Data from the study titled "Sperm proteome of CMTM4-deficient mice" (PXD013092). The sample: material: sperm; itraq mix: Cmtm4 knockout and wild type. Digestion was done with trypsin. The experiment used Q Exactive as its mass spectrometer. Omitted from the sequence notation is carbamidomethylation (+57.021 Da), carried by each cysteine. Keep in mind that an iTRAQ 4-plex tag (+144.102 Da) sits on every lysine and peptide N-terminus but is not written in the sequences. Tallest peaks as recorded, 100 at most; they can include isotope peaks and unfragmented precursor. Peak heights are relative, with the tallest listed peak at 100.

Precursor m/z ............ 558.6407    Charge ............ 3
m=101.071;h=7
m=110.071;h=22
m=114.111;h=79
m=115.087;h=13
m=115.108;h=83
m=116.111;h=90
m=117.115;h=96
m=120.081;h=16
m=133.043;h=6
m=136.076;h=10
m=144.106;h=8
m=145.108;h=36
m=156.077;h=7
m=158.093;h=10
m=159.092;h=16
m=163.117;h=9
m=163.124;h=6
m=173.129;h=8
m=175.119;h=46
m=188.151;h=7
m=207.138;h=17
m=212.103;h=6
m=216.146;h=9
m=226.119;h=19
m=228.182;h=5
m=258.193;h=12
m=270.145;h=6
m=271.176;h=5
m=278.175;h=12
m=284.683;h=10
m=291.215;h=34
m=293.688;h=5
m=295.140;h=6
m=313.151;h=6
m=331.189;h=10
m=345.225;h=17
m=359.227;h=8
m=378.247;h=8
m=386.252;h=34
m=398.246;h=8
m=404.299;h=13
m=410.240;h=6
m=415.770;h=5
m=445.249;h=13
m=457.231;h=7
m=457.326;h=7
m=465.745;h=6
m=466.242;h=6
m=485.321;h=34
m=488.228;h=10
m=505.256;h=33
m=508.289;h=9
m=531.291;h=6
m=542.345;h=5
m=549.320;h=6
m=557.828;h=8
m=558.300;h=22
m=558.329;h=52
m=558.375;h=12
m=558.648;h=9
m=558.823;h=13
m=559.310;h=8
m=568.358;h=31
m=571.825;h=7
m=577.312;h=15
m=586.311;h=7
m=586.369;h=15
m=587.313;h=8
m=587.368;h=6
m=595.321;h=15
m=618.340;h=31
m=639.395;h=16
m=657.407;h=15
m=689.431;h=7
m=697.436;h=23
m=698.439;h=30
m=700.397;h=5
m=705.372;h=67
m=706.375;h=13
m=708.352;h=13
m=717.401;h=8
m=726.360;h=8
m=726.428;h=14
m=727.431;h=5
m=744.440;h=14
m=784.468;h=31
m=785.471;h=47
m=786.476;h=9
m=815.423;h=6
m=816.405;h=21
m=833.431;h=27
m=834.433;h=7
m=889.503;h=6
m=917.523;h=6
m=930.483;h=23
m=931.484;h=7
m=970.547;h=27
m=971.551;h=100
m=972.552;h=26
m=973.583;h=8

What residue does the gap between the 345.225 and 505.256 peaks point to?
Subtraction gives 160.031, which matches the residue mass of cysteine (C) with carbamidomethylation (160.031).

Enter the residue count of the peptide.
Residue count: 14.

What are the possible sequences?
LQVTASPQSLCGLR, almost certain

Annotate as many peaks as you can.
y1 +R = 175.119, y3 +GL = 345.225, y4 +C = 505.256, y5 +L = 618.340, y6 +S = 705.372, y7 +Q = 833.431, y8 +P = 930.483, y8²⁺ = 465.745, b1 +L = 258.193, b2 +Q = 386.252, b3 +V = 485.321, b4 +T = 586.369, b5 +A = 657.407, b6 +S = 744.440, y1-NH3 = 158.093, y2-NH3 = 271.176, y4-NH3 = 488.228, y7-H2O = 815.423, y7-NH3 = 816.405, y8-NH3²⁺ = 457.231, b4-H2O = 568.358, b5-H2O = 639.395, b6-H2O = 726.428, a3 = 457.326, a4 = 558.375, internal SPQ-H2O = 295.140, internal SPQ = 313.151, imm(Q) = 101.071, imm(C(cam)) = 133.043, cleaved tag = 145.108, reporter ion = 114.111, reporter ion = 115.108, reporter ion = 116.111, reporter ion = 117.115, y8²⁺+i = 466.242, b4+i = 587.368, y6+i = 706.375, b6-H2O+i = 727.431, y7+i = 834.433, y8+i = 931.484

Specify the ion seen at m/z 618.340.
m/z: 618.340 | Ion: y5 | Description: the last 5 residues (LCGLR), charge 1+

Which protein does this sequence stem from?
Murinoglobulin-1 (Mug1, P28665), residues 577 to 590 (not unique: other genes encoding it, 3).